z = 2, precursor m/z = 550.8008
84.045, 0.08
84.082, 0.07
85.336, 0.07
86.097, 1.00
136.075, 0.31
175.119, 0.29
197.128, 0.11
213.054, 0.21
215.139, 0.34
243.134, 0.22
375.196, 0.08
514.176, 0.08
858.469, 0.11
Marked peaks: 175.119 is y1+ +R, 375.196 is y3+ +AE, 858.469 is y7+, 243.134 is b2+ +LE, 215.139 is a2+, 84.045 is imm E-H2O, 86.097 is imm L/I
Interpretation: LEELQLAER
Certainty: 0.90
PTMs: none
Elemental formula: C47H81N13O17
Monoisotopic mass: 1099.5873 Da
Precursor mass error: -0.3 ppm
Cleavages seen: 3 of 8
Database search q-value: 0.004
Neutral mass: 1099.587 Da
Order not shown by the fragments: L1-E2, E3-L6, A7-E8

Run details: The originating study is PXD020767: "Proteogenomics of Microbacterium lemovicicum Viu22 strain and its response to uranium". organism=Microbacterium sp. LEw-1055. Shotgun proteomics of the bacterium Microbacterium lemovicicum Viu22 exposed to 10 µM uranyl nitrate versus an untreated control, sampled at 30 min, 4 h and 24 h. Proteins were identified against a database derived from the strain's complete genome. Sample conditions: strain: Viu22. Proteins were proteolysed with trypsin. Spectrometer: Q Exactive HF.